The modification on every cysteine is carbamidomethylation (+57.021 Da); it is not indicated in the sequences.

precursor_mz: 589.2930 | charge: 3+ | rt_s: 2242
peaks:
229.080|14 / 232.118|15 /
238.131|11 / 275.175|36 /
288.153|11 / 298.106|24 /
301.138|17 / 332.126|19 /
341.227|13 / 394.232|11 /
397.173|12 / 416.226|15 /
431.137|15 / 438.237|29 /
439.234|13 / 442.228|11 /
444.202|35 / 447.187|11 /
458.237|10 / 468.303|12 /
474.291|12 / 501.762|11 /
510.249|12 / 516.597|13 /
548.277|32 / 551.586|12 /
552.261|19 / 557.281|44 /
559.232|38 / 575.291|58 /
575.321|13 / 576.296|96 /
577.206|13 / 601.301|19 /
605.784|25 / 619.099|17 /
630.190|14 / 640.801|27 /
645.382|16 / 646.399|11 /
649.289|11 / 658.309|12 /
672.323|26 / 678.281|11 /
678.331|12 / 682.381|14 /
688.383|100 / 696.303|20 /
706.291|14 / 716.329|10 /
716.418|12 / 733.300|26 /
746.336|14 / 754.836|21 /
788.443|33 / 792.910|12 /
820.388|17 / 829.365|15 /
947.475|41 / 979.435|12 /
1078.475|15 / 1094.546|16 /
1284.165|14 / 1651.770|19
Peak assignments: y3 +AGK = 275.175, y4 +Y = 438.237, y5 +H = 575.291, y5^2 = 288.153, y6 +I = 688.383, b6 = 658.309, b9 +FCI = 1078.475, b12^2 +IHY = 746.336
What it could be:
- LKDDADFCIIHYAGK, strong, 90%
Modified residues: only the fixed ones | Molecular formula: C79H120N20O24S | Calculated mass: 1764.8505 Da | Precursor error: +3.8 ppm | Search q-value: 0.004 | Precursor neutral mass: 1764.857 Da | Residues whose order the peaks leave open: L1-D6, F7-I9, A13-K15

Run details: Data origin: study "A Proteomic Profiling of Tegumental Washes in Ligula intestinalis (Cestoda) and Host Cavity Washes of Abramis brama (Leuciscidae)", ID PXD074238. The sample: extract: PBS wash with protease inhibitors. enzyme=trypsin. Source instrument: timsTOF Pro.